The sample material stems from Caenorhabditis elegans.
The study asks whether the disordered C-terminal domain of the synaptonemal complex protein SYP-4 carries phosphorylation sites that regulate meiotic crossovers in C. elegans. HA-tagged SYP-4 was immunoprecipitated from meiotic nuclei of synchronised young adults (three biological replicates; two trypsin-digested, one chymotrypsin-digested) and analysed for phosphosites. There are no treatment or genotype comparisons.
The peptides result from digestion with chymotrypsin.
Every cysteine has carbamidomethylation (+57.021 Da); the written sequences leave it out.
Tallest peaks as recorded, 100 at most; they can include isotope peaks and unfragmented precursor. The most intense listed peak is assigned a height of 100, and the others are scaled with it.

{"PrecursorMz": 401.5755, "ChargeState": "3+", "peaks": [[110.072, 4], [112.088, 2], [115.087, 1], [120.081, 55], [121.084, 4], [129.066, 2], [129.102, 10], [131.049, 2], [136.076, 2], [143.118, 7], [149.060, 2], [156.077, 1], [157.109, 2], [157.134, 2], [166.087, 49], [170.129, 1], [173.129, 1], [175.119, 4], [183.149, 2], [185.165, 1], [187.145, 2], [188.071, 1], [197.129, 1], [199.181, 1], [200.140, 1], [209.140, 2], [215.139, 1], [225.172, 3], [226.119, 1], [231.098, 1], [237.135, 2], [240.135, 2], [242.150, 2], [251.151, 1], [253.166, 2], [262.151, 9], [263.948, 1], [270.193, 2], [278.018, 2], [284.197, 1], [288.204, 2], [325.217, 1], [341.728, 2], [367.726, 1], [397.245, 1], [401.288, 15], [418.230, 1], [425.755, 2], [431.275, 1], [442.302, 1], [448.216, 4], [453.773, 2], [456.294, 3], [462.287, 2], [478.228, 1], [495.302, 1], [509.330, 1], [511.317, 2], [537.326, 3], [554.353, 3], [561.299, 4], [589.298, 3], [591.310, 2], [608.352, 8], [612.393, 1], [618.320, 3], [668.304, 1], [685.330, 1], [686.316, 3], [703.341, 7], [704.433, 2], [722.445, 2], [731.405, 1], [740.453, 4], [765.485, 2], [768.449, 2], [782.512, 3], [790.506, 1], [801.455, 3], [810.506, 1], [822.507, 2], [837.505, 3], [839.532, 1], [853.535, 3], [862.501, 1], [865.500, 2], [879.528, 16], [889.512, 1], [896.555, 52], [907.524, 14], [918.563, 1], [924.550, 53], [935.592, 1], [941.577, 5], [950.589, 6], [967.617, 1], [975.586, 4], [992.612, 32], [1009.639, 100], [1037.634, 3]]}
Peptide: RIQRKGAGGIF
Confidence: confident
Competing matches: none
Modifications: none | Molecular formula: C53H91N19O13 | Calculated monoisotopic mass: 1201.7044 Da | Mass error: +0.2 ppm | Matched intensity: 59% | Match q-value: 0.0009 | Taxon: Caenorhabditis elegans | Termini: one end was not made by the enzyme
Fragment assignments:
1009.64  a10
120.08  immonium F
924.55  b9
896.56  a9
166.09  y1
907.52  b9-NH3
121.08  immonium F+i
782.51  a7
554.35  b4
537.33  b4-NH3
1037.63  b10
722.45  b6-NH3
453.77  b9-H2O^2
341.73  b5^2
425.76  b8-NH3^2
112.09  immonium R-NH3
270.19  b2
253.17  b2-NH3
397.25  b7-NH3^2
810.51  b7